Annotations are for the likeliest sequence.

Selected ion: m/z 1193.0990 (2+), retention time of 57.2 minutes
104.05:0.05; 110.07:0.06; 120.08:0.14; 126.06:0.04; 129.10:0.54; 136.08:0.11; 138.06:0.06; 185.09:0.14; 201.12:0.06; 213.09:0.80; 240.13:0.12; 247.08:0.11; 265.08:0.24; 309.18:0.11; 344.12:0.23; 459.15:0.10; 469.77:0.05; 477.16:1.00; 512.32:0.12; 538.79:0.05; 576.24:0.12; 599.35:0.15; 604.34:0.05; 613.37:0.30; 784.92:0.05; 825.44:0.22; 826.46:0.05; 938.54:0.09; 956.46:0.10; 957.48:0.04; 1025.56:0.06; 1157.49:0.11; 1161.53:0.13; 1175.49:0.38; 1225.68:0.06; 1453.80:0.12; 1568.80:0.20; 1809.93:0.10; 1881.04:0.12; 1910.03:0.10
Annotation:
104.05	imm M
185.09	int. PD-CO
201.12	int. LS
213.09	int. PD
247.08	y2-H2O
265.08	y2
344.12	int. PDM
459.15	y4-H2O
477.16	y4
512.32	b4
576.24	y5
604.34	b11-H2O++
613.37	b5
784.92	b14++
825.44	b7
938.54	b8
1025.56	b9
1225.68	b11
1453.80	b13
1568.80	b14
1809.93	b16
Putative peptide: RELLTPDLSSLLDDIQVPDMD
How sure: confident
Mods: none | Chemical formula: C102H169N25O38S | Calculated mass: 2384.1781 Da | Mass error: +2.2 ppm | Bond coverage: 11 of 20 | Stretches of unproven order: R1-L4, P6-D7, S10-L11, L12-D13, I15-Q16, P18-D19, M20-D21

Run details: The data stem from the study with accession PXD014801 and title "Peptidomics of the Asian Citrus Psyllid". In terms of species, the sample is from Diaphorina citri. The samples were not digested with a protease. For these measurements the instrument was Orbitrap Fusion Lumos.